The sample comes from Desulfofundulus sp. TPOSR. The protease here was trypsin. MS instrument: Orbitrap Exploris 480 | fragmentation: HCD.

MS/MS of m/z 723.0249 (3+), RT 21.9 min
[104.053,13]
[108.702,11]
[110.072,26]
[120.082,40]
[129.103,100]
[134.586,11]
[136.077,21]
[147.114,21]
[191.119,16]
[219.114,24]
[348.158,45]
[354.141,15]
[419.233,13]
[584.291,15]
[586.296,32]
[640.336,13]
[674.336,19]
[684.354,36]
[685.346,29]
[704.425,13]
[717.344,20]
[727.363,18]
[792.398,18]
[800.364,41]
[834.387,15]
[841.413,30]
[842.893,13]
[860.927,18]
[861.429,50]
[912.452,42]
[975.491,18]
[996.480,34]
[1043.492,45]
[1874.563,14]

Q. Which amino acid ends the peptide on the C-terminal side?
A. Residue: lysine (K).

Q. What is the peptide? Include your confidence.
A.
1) FAEVHTDPVKMANSAATSYK	99%

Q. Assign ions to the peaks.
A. 147.114: y1, 640.336: y6, 727.363: y7, 841.413: y8, 912.452: y9, 1043.492: y10, 586.296: y11^2, 684.354: y13^2, 792.398: y15^2, 860.927: y16^2, 219.114: b2, 348.158: b3, 584.291: b5, 800.364: b7, 996.480: b9, 129.103: y1-18, 191.119: a2, 717.344: precursor-17^3, 354.141: HTD internal, 104.053: imm M, 110.072: imm H, 120.082: imm F, 136.077: imm Y

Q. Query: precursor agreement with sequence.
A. Calculation gives m/z 723.0211, hence an error of +5.2 ppm.